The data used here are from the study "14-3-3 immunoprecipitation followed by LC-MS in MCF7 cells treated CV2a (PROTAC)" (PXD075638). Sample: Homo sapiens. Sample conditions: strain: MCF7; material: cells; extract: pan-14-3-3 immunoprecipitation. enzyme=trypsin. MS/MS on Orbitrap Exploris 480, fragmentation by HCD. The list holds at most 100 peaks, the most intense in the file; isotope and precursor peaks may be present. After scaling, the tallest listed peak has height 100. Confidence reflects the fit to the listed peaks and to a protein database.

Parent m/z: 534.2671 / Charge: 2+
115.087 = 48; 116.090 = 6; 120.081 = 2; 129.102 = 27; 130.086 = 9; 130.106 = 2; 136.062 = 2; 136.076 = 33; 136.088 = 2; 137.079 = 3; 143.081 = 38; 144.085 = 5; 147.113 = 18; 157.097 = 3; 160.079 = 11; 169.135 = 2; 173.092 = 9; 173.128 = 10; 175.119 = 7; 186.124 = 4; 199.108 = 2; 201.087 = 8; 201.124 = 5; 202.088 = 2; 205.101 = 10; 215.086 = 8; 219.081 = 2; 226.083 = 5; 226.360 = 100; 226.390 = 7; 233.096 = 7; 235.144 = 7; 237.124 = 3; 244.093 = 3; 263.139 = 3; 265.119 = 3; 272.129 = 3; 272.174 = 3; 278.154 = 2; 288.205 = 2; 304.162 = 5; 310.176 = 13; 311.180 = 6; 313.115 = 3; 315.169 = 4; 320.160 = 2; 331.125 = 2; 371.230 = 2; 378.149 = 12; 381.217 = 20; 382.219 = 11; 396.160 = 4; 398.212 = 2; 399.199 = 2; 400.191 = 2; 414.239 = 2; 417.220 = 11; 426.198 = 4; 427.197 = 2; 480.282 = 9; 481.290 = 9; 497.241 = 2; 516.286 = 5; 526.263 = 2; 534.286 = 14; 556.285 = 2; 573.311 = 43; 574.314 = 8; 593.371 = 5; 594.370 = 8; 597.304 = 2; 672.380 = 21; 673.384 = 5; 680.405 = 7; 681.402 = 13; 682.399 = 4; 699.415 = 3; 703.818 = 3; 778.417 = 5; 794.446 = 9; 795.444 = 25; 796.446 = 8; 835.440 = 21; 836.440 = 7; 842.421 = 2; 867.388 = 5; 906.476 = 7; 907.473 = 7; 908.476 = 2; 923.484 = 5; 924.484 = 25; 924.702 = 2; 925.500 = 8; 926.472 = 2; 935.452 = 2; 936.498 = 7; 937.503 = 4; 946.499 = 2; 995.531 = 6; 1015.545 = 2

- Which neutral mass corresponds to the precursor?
  1066.520 Da = 2 × (m/z − 1.00728).

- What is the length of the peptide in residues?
  10 residues in total.

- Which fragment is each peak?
  573.311: y(6)
136.076: imm. Y
835.440: y(8)
672.380: y(7)
378.149: b(3)-H2O
417.220: y(4)
205.101: a(2)
574.314: y(6)+i
215.086: b(2)-H2O
836.440: y(8)+i
233.096: b(2)
175.119: y(1)
936.498: y(9)
516.286: y(5)
673.384: y(7)+i
396.160: b(3)
937.503: y(9)+i
137.079: imm. Y+i
556.285: y(6)-NH3
320.160: YVG internal
400.191: y(4)-NH3

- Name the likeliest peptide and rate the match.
  MTYVGVGANR
Certainty: secure

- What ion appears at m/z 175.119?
  The ion observed at m/z 175.119 is y(1). It represents the last residue (R), charge 1+.

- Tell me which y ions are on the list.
  y1, y4, y5, y6, y7, y8 and y9.

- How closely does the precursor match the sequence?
  We calculate m/z 534.2688, so the error is -3.1 ppm.